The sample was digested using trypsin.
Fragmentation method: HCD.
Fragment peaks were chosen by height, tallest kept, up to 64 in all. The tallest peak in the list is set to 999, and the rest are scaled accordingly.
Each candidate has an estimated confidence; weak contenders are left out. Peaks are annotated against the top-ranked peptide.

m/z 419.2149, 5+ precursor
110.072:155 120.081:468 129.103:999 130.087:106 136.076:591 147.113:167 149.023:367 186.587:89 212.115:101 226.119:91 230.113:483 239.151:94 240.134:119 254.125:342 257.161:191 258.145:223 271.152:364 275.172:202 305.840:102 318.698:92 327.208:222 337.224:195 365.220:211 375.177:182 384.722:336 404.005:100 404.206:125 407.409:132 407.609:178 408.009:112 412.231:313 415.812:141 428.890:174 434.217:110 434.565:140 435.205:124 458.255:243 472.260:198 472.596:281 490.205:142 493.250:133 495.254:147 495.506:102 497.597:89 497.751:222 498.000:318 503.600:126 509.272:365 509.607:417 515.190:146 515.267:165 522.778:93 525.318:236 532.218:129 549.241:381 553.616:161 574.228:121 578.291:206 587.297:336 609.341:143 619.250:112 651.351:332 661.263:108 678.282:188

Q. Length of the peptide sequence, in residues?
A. It has 16 residues.

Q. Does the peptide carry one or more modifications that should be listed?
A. No, none to report.

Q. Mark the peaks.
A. y1 (147.113), y2 (275.172), y3 (412.231), y4 (525.318), y5(2+) (327.208), y6(2+) (384.722), y7(2+) (458.255), y7(3+) (305.840), y8(2+) (522.778), y9(2+) (587.297), y10(2+) (651.351), y10(3+) (434.565), y11(3+) (472.260), y12(3+) (515.267), y13(3+) (553.616), b2 (271.152), b3 (434.217), b4 (549.241), b5 (678.282), y1-18 (129.103), y1-17 (130.087), y2-18 (257.161), y2-17 (258.145), y5-17(2+) (318.698), y9-18(2+) (578.291), b2-17 (254.125), b4-17 (532.218), b5-17 (661.263), precursor-17(5+) (415.812), imm. H (110.072), imm. F (120.081), imm. Y (136.076), y11(3+)+i (472.596)

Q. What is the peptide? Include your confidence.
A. NRYDEIKEEFDKLHQK
Reliability: 99%

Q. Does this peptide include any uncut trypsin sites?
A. Yes, 3; the enzyme did not cut after R2, K7 and K12.